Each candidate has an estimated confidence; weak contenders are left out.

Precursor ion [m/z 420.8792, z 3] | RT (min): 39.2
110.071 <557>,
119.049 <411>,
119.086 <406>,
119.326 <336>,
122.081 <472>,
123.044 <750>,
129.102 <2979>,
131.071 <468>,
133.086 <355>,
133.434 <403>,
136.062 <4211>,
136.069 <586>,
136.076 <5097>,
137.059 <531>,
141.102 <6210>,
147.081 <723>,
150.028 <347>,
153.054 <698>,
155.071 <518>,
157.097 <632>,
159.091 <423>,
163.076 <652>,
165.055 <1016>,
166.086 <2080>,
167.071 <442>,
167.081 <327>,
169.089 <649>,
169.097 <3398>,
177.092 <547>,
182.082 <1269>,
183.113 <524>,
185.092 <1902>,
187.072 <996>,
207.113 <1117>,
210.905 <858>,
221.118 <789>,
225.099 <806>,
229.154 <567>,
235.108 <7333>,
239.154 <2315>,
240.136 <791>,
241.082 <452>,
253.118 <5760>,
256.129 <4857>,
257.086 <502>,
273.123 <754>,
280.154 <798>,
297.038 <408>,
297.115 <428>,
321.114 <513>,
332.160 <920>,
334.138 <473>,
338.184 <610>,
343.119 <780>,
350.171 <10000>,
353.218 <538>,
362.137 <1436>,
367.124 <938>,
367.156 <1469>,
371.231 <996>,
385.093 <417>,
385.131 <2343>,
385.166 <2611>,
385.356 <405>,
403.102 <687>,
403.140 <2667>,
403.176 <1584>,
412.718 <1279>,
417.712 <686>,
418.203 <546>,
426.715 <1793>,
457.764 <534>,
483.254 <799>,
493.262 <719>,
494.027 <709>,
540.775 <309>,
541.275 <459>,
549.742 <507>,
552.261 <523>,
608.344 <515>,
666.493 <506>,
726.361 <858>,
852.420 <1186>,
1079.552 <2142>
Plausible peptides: {"KELEQSHINY": "90%"}
Elemental formula: C55H85N15O19; Monoisotopic mass: 1259.6146 Da; Intensity explained: 15%; Bonds covered: 4 of 9; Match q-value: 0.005; Observed mass: 1259.616 Da; Order taken from the database: K1-L3, E4-H7
Assignments:
- Imm-H, 110.071
- Imm-Y, 136.076
- y1, 182.082
- b2-H2O, 240.136
- b3-H2O, 353.218
- b3, 371.231
- b7-H2O^2, 417.712
- b7-NH3^2, 418.203
- b7^2, 426.715
- b8^2, 483.254
- b7, 852.420
- b9, 1079.552

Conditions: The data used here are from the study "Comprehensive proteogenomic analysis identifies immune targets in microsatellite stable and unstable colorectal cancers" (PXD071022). Sample organism: Homo sapiens. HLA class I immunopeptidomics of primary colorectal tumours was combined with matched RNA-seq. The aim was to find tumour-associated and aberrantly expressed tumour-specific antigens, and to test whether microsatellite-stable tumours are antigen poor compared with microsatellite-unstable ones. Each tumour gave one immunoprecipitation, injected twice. The sample: material: primary tumor tissue (sigmoid colon); clinical group: colon adenocarcinoma; extract: HLA class I peptides (W6/32 immunoprecipitation). Undigested sample; no protease applied. Data were collected on Orbitrap Ascend.